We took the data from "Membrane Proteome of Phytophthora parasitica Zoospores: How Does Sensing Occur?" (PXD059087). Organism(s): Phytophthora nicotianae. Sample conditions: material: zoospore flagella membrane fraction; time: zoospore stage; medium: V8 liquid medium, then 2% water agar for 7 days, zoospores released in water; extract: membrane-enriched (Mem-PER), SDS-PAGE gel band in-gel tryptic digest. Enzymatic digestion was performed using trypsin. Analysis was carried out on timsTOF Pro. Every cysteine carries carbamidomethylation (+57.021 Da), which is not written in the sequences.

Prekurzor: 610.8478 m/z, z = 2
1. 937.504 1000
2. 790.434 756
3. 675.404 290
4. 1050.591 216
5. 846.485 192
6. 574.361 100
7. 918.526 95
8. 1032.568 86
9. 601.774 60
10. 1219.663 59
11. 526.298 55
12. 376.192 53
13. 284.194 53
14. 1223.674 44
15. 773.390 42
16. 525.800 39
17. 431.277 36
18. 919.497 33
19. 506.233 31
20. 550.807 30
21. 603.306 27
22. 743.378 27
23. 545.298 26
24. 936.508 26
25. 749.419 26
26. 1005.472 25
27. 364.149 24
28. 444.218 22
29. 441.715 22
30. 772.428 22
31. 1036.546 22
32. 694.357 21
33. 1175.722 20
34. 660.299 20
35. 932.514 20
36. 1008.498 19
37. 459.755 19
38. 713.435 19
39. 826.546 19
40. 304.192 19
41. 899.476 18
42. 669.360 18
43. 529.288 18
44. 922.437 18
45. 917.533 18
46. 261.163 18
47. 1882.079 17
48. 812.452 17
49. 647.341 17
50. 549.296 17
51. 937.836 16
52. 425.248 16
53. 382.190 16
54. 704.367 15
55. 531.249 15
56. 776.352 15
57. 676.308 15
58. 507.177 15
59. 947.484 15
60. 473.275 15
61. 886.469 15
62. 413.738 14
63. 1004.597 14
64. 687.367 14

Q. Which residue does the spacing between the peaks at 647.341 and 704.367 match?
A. They sit 57.026 apart, and that matches glycine (G) (residue mass 57.021).

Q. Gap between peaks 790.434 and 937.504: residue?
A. The peaks are 147.070 apart, matching phenylalanine (F) with residue mass 147.068.

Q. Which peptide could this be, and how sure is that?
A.
1) GIIFDTGGLSIK (confidence 99%)

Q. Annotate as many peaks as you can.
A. 261.163 internal IF | 284.194 b3 | 376.192 internal IFD | 525.800 y10(2+) | 574.361 y6 | 647.341 b6 | 675.404 y7 | 704.367 b7 | 743.378 b8-H2O | 772.428 y8-H2O | 790.434 y8 | 919.497 y9-H2O | 937.504 y9 | 1032.568 y10-H2O | 1050.591 y10

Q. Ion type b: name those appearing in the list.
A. b3, b6 and b7.

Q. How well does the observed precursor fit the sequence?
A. The error is -0.2 ppm, given a calculated m/z of 610.8479.

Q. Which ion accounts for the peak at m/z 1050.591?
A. Assignment for m/z 1050.591: y10, i.e. the last 10 residues (IFDTGGLSIK), charge 1+.

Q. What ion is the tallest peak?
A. That peak, m/z 937.504, is y9: the last 9 residues (FDTGGLSIK), charge 1+.